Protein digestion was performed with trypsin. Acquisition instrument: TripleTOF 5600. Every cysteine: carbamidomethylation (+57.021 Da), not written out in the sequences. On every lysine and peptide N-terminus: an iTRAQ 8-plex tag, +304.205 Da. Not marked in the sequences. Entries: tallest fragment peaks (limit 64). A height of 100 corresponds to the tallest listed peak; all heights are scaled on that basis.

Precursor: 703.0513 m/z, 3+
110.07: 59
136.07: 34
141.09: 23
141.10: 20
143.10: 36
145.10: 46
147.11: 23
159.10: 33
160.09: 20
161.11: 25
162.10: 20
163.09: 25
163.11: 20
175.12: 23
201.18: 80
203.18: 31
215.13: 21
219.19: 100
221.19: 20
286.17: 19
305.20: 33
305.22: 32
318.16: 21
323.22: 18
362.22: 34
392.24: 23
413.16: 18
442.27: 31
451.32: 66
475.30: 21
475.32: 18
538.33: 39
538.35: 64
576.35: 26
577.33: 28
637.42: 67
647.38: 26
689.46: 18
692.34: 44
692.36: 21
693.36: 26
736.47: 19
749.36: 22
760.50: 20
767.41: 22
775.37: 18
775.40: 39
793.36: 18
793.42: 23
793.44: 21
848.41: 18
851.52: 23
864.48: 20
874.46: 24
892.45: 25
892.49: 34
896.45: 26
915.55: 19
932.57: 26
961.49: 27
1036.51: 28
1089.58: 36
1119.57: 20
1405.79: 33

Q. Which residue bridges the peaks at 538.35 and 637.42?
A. With a residue mass of 99.07, valine (V) matches the gap of 99.07.

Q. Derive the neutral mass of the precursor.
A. With 1.00728 as the proton mass, (m/z − 1.00728) × 3 = 2106.132 Da.

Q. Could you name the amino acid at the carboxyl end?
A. Lysine (K)

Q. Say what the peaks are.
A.
- 451.32: y1 +K
- 538.35: y2 +S
- 637.42: y3 +V
- 577.33: b3 +SAN
- 692.36: b4 +D
- 793.42: b5 +T
- 892.49: b6 +V
- 1036.51: b8 +SG
- 775.40: b5-18
- 874.46: b6-18
- 961.49: b7-18
- 1119.57: b9-18
- 864.48: a6
- 305.22: cleaved tag

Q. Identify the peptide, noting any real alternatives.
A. SANDTVSGTFSVVSK
Assignment confidence: confident